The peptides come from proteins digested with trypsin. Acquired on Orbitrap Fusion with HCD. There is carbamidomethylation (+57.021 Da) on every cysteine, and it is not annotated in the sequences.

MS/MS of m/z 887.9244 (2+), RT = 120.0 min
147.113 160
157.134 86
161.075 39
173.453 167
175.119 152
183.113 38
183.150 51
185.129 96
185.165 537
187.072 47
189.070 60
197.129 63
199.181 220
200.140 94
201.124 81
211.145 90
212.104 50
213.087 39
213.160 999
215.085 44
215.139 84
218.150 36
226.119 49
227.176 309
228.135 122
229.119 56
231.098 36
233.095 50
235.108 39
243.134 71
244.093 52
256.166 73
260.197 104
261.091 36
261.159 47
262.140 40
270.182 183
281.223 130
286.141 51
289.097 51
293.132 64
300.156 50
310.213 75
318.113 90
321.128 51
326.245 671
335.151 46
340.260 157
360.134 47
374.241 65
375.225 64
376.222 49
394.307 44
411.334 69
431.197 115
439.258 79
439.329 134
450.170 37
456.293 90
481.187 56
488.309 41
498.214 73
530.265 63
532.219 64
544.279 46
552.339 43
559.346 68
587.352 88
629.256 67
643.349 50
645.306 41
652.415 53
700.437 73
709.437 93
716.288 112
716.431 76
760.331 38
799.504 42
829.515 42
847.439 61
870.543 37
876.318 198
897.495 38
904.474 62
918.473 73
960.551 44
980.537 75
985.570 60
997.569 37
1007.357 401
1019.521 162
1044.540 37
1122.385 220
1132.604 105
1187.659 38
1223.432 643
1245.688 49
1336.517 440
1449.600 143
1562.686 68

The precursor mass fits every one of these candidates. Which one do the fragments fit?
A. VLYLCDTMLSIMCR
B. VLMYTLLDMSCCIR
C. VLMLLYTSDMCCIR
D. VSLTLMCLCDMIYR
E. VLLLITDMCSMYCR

Choose E, VLLLITDMCSMYCR.

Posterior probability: 0.99
Fragment matches: 175.119: y_1; 185.165: a_2; 197.129: internal IT-H2O; 199.181: internal LL-CO; 213.160: b_2; 215.139: internal IT; 227.176: internal LL; 326.245: b_3; 335.151: y_2; 340.260: internal LLL; 411.334: a_4; 439.329: b_4; 481.187: y_3-NH3; 498.214: y_3; 629.256: y_4; 716.288: y_5; 876.318: y_6; 1007.357: y_7; 1122.385: y_8; 1223.432: y_9; 1336.517: y_10; 1449.600: y_11; 1562.686: y_12